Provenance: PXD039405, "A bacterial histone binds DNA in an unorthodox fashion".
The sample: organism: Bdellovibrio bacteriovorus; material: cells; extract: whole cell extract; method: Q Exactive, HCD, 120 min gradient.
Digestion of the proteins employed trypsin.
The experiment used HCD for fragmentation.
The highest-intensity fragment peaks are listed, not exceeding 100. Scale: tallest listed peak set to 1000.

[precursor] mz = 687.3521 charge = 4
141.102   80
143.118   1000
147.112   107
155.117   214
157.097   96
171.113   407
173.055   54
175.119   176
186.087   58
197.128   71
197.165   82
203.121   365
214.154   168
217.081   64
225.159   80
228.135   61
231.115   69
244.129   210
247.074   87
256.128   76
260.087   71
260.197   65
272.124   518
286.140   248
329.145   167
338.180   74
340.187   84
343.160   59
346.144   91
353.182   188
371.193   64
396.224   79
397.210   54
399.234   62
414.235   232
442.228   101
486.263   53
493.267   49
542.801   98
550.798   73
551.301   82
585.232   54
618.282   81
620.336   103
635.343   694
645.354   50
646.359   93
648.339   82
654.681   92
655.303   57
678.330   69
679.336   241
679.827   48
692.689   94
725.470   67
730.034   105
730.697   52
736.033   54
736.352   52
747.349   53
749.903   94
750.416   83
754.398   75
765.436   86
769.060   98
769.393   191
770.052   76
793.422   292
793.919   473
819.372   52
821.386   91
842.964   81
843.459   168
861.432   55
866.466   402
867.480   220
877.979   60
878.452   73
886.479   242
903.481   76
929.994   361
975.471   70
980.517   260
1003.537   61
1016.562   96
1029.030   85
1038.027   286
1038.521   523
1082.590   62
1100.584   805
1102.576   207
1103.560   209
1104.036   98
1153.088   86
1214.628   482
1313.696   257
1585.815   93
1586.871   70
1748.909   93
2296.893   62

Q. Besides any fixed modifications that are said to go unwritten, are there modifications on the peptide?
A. Yes. Modification list: carbamidomethylation on K14.

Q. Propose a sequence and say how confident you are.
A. GLDGVVMDTSSVSK[Carbamidomethyl]VNPHTNSLIYR, high

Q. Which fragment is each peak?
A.
mz,ion
175.119,y1 +R
338.180,y2 +Y
765.436,y6
866.466,y7 +T
1003.537,y8 +H
1100.584,y9 +P
550.798,y9++
1214.628,y10 +N
1313.696,y11 +V
749.903,y12++ +K[Carbamidomethyl]
793.422,y13++ +S
842.964,y14++ +V
886.479,y15++ +S
929.994,y16++ +S
620.336,y16+++
980.517,y17++ +T
1038.027,y18++ +D
1103.560,y19++ +M
736.033,y19+++
1153.088,y20++ +V
769.060,y20+++
171.113,b2 +GL
286.140,b3 +D
343.160,b4 +G
442.228,b5 +V
493.267,y8-H2O++
1082.590,y9-H2O
648.339,y11-H2O++
877.979,y15-NH3++
1029.030,y18-H2O++
143.118,a2
414.235,a5
157.097,int(GV)
173.055,int(DG)
203.121,int(VM-CO)
217.081,int(DT)
231.115,int(VM)
247.074,int(MD)
272.124,int(DGV)
346.144,int(VMD)
371.193,int(DGVV)
399.234,int(K[Carbamidomethyl]VN)
551.301,y9++ isotope
769.393,y20+++ isotope
793.919,y13++ isotope
1038.521,y18++ isotope